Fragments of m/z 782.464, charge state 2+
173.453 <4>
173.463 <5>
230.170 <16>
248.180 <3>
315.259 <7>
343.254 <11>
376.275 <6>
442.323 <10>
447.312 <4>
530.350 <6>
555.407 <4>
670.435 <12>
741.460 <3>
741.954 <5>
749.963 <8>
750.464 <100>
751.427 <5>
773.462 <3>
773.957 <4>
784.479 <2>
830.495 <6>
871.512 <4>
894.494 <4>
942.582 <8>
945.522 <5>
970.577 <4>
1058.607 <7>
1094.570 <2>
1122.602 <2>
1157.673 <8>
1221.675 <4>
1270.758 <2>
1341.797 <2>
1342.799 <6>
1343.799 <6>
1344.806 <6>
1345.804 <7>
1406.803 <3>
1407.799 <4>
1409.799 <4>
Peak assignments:
376.275  y1
447.312  y2
894.494  y6
1122.602  y8
1221.675  y9
343.254  b1
442.323  b2
555.407  b3
670.435  b4
784.479  b5
871.512  b6
970.577  b7
530.350  y3-CH4SO
830.495  y6-CH4SO
945.522  y7-CH4SO
1058.607  y8-CH4SO
1157.673  y9-CH4SO
315.259  a1
942.582  a7
750.464  prec-CH4SO^2
773.462  prec-H2O^2
773.957  prec-NH3^2
230.170  intact tag
Proposed peptide: (tmt)-IVLDNSVM(ox)AK(tmt) [99%]
Modifications: a TMT 6/10/11-plex tag on the N-terminus, oxidation on M8 and a TMT 6/10/11-plex tag on K10; Molecular formula: C63[13C]8H124N14[15N]2O20S; Theoretical neutral mass: 1562.9108 Da; Matched intensity: 76%; Order not fixed by the main ion series: none

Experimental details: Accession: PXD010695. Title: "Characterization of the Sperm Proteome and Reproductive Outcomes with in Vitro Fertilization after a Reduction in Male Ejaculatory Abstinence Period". The sample originates from Homo sapiens. Digestion enzyme: trypsin. Spectra from Orbitrap Fusion, fragmentation method HCD.